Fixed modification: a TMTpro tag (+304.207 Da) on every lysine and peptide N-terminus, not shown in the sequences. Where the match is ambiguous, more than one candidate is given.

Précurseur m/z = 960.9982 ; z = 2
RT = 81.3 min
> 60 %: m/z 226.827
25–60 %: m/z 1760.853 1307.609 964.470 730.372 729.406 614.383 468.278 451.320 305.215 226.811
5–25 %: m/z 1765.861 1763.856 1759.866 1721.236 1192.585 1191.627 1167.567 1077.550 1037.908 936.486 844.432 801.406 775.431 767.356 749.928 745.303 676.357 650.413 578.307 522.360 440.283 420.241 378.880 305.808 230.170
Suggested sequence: YFDAYLN(+0.98)DYK
Confidence in the match: firm, 99%
Competing matches: none close
Modified residues: deamidation on N7
Chemical formula: C79[13C]14H131N13[15N]4O26
Explained intensity: 48%
Bonds covered: 8 of 9
Protein match: Protein translocase subunit SecD (secD, Q6MKZ2)
Order taken from the database: F2-D3
Identified fragments: 305.215 (intact tag) | 440.283 (a1) | 451.320 (y1) | 468.278 (b1) | 614.383 (y2) | 729.406 (y3) | 730.372 (b3) | 801.406 (b4) | 844.432 (y4) | 964.470 (b5) | 1077.550 (b6) | 1191.627 (y7) | 1192.585 (b7) | 1307.609 (b8)

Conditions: Protease used: trypsin. Analysis was carried out on Orbitrap Fusion Lumos.